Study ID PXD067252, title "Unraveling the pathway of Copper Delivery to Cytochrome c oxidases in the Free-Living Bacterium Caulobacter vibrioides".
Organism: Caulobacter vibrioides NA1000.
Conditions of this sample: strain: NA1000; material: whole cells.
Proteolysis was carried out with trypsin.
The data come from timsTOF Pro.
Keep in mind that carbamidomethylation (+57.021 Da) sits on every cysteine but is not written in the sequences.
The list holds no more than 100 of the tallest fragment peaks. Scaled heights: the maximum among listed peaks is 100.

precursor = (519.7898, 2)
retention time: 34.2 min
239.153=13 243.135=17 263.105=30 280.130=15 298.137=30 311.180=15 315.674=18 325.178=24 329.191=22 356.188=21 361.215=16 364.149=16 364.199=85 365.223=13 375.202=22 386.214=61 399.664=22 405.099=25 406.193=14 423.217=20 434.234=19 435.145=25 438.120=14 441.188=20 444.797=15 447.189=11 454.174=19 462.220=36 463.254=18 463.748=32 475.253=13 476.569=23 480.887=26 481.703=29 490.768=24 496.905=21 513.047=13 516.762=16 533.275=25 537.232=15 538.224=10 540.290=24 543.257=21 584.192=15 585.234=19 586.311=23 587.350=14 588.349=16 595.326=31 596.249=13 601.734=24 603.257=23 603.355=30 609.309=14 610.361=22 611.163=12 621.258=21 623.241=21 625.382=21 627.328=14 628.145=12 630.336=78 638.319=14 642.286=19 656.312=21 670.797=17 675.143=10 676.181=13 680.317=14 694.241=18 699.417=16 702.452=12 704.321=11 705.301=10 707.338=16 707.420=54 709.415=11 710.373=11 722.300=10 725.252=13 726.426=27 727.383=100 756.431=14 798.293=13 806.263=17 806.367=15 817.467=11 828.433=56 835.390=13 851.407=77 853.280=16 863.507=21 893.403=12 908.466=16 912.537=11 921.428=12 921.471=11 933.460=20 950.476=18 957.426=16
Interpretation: LPTPPFPGGR (very high)
Mass error: -0.7 ppm | Cleavages seen: 6 of 9 | From protein: FAD dependent oxidoreductase (CCNA_03229, A0A0H3CCN0)
Assignments: 727.383 [y7+], 364.199 [y7++], 630.336 [y6+], 386.214 [y4+], 828.433 [y8+], 533.275 [y5+], 315.674 [y6++], 463.254 [y9++], 908.466 [y9-NH3+], 710.373 [y7-NH3+]